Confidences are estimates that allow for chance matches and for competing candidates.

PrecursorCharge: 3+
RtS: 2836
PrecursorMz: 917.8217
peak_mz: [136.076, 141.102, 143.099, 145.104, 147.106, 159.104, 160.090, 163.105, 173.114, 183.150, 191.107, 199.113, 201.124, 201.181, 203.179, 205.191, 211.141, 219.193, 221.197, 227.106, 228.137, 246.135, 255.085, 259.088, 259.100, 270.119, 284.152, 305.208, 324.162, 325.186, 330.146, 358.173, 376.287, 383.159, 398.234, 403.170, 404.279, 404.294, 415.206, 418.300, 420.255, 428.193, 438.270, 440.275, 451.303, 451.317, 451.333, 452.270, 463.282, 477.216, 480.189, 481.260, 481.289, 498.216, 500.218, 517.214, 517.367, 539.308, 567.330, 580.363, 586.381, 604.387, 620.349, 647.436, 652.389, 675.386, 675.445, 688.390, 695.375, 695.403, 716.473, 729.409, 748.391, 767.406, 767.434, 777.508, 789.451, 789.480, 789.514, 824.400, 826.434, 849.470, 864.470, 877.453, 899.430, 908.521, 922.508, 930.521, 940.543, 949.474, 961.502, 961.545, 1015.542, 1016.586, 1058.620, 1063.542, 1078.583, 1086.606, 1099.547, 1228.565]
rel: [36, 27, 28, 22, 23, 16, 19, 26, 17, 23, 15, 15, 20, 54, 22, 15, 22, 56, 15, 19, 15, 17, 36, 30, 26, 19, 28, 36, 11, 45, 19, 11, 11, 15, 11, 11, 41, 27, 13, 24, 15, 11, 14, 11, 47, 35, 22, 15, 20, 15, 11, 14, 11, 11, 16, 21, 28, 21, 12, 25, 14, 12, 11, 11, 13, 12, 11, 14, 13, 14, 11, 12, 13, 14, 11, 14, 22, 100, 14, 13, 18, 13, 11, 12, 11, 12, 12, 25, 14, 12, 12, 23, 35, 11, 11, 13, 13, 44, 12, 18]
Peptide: [iTRAQ8plex]-VLSANPEAPLNIEC[Carbamidomethyl]LMDEK[iTRAQ8plex]
Certainty: 0.99
PTMs: an iTRAQ 8-plex tag on the N-terminus, carbamidomethylation on C14 and an iTRAQ 8-plex tag on K19 | Error: -0.4 ppm | Cleavages seen: 12 of 18 | Precursor neutral mass: 2750.443 Da | Order taken from the database: P6-A8, P9-I12, C14-L15
Peak annotations: 789.480 = b5; 1086.606 = b8; 404.279 = b1; 451.317 = y1; 517.367 = b2; 580.363 = y2; 826.434 = y4; 1228.565 = y7; 586.381 = b3-H2O; 695.375 = y3; 604.387 = b3; 1099.547 = y6; 675.445 = b4; 376.287 = a1; 1058.620 = a8; 647.436 = a4

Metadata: Sample from Arachis hypogaea. Sample conditions: run type: fraction series; material: shell; extract: high-pH reversed-phase peptide fraction; itraq channels: mixed treatment conditions. Protease: trypsin. Acquisition instrument: TripleTOF 5600.